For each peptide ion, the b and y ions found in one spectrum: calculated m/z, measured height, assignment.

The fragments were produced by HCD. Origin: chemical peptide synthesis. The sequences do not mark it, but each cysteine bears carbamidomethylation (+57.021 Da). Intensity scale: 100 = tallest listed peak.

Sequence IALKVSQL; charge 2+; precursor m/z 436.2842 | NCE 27
132.102   31 "y1"
185.128   60 "b2"
260.160   4 "y2"
347.193   3 "y3"
370.737   4 "b7(2+)"
426.307   4 "b4"
446.261   4 "y4"
525.376   7 "b5"
574.356   19 "y5"
612.408   7 "b6"
687.440   100 "y6"
740.466   30 "b7"
758.477   87 "y7"

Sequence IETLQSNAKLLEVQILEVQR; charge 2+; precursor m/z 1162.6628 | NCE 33
175.119   26 "y1"
243.134   32 "b2"
303.178   15 "y2"
344.182   56 "b3"
402.246   32 "y3"
457.266   12 "b4"
531.289   29 "y4"
585.324   12 "b5"
644.373   32 "y5"
672.356   9 "b6"
757.457   26 "y6"
786.399   3 "b7"
857.436   21 "b8"
870.504   9 "y15(2+)"
885.515   44 "y7"
934.534   15 "y16(2+)"
984.584   53 "y8"
991.076   15 "y17(2+)"
1041.599   32 "y18(2+)"
1098.615   29 "b10"
1106.121   3 "y19(2+)"
1113.626   74 "y9"
1211.699   18 "b11"
1226.710   88 "y10"
1339.794   100 "y11"
1467.889   44 "y12"
1538.927   21 "y13"
1652.969   15 "y14"
1740.001   18 "y15"

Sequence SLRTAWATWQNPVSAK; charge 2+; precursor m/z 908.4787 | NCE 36
147.113   45 "y1"
201.123   7 "b2"
218.150   32 "y2"
305.182   92 "y3"
357.224   20 "b3"
444.240   7 "b8(2+)"
501.303   72 "y5"
529.309   7 "b5"
537.280   10 "b9(2+)"
615.346   10 "y6"
658.331   9 "b11(2+)"
715.389   33 "b6"
786.426   41 "b7"
887.473   62 "b8"
1073.553   48 "b9"
1201.611   46 "b10"
1287.648   42 "y11"
1315.654   100 "b11"

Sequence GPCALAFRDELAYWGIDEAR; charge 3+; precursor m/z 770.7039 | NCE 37
155.081   16 "b2"
175.119   23 "y1"
246.156   42 "y2"
315.112   33 "b3"
375.199   50 "y3"
386.149   15 "b4"
490.226   22 "y4"
499.233   5 "b5"
559.258   5 "b10(2+)"
570.270   3 "b6"
603.310   15 "y5"
615.800   2 "b11(2+)"
660.331   100 "y6"
797.386   5 "y13(2+)"
846.410   67 "y7"
854.401   2 "b15(2+)"
870.921   11 "y14(2+)"
873.440   3 "b8"
906.439   33 "y15(2+)"
962.981   25 "y16(2+)"
988.467   4 "b9"
998.500   32 "y17(2+)"
1009.474   31 "y8"
1078.515   27 "y18(2+)"
1080.511   23 "y9"
1117.510   15 "b10"
1193.595   7 "y10"
1230.594   6 "b11"
1301.631   16 "b12"
1322.638   3 "y11"
1437.664   16 "y12"
1464.694   10 "b13"

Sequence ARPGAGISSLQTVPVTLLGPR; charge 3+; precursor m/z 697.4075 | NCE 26
228.146   4 "b2"
329.193   3 "y3"
426.769   18 "y8(2+)"
442.277   2 "y4"
455.759   3 "b10(2+)"
476.303   2 "y9(2+)"
519.788   7 "b11(2+)"
555.361   1 "y5"
570.312   17 "b12(2+)"
619.846   11 "b13(2+)"
623.362   3 "b7"
656.409   6 "y6"
710.394   2 "b8"
755.477   2 "y7"
797.426   5 "b9"
852.530   100 "y8"
910.510   8 "b10"
951.599   5 "y9"
1038.569   4 "b11"
1052.646   7 "y10"
1139.617   3 "b12"
1180.705   3 "y11"
1238.685   8 "b13"

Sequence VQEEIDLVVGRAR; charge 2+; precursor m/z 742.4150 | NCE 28
175.119   23 "y1"
228.134   36 "b2"
246.156   7 "y2"
357.177   14 "b3"
385.753   100 "y7(2+)"
443.267   7 "y8(2+)"
459.279   11 "y4"
486.219   20 "b4"
499.809   32 "y9(2+)"
558.347   13 "y5"
564.330   37 "y10(2+)"
599.304   10 "b5"
628.852   18 "y11(2+)"
657.415   10 "y6"
692.881   19 "y12(2+)"
714.330   37 "b6"
770.500   84 "y7"
827.415   6 "b7"
885.526   15 "y8"
926.483   6 "b8"
998.611   5 "y9"
1025.551   4 "b9"
1127.653   2 "y10"
1238.674   7 "b11"
1256.696   9 "y11"
1309.711   12 "b12"

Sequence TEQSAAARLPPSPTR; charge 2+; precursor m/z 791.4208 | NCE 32
175.119   52 "y1"
231.098   5 "b2"
359.156   8 "b3"
517.225   5 "b5"
654.357   86 "y6"
676.376   100 "y13(2+)"
767.441   27 "y7"
815.401   20 "b8"
928.485   33 "b9"
1065.616   6 "y10"
1209.622   16 "b12"
1407.723   6 "b14"

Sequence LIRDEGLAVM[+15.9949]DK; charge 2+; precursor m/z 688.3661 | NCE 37
147.113   38 "y1"
227.175   4 "b2"
262.140   47 "y2"
383.277   7 "b3"
399.229   2 "b7(2+)"
409.175   27 "y3"
434.748   4 "b8(2+)"
498.303   10 "b4"
508.244   6 "y4"
579.281   4 "y5"
627.346   14 "b5"
684.367   20 "b6"
749.386   2 "y7"
797.452   34 "b7"
868.489   100 "b8"
967.557   43 "b9"
993.456   1 "y9"
1114.593   3 "b10"
1149.557   1 "y10"
1229.620   3 "b11"

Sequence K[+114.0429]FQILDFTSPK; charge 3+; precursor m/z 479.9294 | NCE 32
147.113   9 "y1"
244.166   47 "y2"
259.640   3 "b3(2+)"
290.160   4 "y5(2+)"
331.198   19 "y3"
390.214   22 "b2"
432.245   21 "y4"
518.272   63 "b3"
579.314   36 "y5"
631.356   69 "b4"
694.341   100 "y6"
744.440   2 "b5"
807.425   30 "y7"
859.467   7 "b6"
920.509   8 "y8"